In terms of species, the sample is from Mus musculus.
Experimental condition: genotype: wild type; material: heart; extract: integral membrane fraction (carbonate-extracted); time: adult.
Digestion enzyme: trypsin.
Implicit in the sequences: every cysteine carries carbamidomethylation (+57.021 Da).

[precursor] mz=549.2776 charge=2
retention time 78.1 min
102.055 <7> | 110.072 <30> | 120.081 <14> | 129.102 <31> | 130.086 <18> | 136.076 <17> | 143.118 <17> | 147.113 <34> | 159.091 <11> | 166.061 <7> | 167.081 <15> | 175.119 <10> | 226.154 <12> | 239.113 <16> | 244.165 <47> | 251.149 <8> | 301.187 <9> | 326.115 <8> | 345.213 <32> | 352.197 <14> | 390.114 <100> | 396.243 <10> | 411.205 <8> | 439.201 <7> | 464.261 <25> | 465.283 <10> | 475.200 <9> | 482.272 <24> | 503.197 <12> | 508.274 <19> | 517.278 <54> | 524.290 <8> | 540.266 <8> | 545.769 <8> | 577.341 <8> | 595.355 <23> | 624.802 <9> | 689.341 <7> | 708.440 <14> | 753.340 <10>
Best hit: [Gln->pyro-Glu]-QMM[Oxidation]LIHTPK, probability 0.70 / [Gln->pyro-Glu]-QM[Oxidation]MLIHTPK, probability 0.30
The peaks do not settle the modification site.
Observed mass: 1096.541 Da
Fragment assignments (first sequence):
b(3) 390.114
parent-CH4SO++ 517.278
y(2) 244.165
y(1) 147.113
y(3) 345.213
y(1)-H2O 129.102
imm. H 110.072
y(4)-H2O 464.261
y(4) 482.272
y(5) 595.355
y(1)-NH3 130.086
int(HT) 239.113
y(6) 708.440
int(IHT) 352.197
b(4) 503.197
y(2)-H2O 226.154
b(6) 753.340
int(LIHT) 465.283
b(3)-CH4SO 326.115
y(5)-H2O 577.341
parent-H2O++ 540.266
int(IH) 251.149
b(6)-CH4SO 689.341
b(4)-CH4SO 439.201